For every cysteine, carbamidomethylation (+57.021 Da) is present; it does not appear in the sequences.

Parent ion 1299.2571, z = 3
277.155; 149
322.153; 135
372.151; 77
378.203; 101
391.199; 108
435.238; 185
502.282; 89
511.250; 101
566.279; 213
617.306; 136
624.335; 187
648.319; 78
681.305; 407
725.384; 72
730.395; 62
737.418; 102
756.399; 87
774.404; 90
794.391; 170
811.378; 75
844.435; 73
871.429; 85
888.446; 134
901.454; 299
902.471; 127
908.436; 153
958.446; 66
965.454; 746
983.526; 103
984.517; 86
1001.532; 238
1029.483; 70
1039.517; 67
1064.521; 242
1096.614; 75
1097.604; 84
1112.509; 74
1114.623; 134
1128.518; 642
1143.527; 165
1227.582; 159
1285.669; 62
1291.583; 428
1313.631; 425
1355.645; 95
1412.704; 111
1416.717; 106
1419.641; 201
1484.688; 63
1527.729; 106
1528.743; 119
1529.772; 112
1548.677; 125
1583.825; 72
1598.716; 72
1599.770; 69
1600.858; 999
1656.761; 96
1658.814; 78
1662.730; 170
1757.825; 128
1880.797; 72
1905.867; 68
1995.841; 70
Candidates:
1) IYTPEGLNILGNMIEGNADSMNEQYYGNIDMLM(+15.99)R [almost certain]
Mods: oxidation on M33
Calculated mass: 3894.7573 Da
Backbone bonds with an ion: 22 of 33
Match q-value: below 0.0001
Species: Nasonia vitripennis
Precursor neutral mass: 3894.749 Da
Residues whose order the peaks leave open: I1-Y2, P4-L7, G11-N12, I14-A18, S20-M21, M33-R34
Annotated peaks: 277.16 = b(2), 322.15 = y(2), 372.15 = internal NEQ, 378.20 = b(3), 435.24 = y(3), 502.28 = y(4)-CH4SO, 511.25 = internal PEGLN, 566.28 = y(4), 617.31 = y(5)-CH4SO, 624.34 = internal PEGLNI, 681.31 = y(5), 730.40 = y(6)-CH4SO, 756.40 = b(7)-H2O, 774.40 = b(7), 794.39 = y(6), 844.44 = y(7)-CH4SO, 871.43 = b(8)-NH3, 888.45 = b(8), 901.45 = y(8)-CH4SO, 908.44 = y(7), 965.45 = y(8), 983.53 = b(9)-H2O, 1001.53 = b(9), 1064.52 = y(9)-CH4SO, 1096.61 = b(10)-H2O, 1114.62 = b(10), 1128.52 = y(9), 1227.58 = y(10)-CH4SO, 1285.67 = b(12), 1291.58 = y(10), 1355.65 = y(11)-CH4SO, 1416.72 = b(13), 1419.64 = y(11), 1484.69 = y(12)-CH4SO, 1548.68 = y(12), 1662.73 = y(13), 1880.80 = y(15), 1995.84 = y(16)

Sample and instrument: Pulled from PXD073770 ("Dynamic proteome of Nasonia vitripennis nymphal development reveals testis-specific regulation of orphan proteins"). Organism(s): Nasonia vitripennis. The proteins underwent trypsin digestion. The experiment used Q Exactive HF as its mass spectrometer.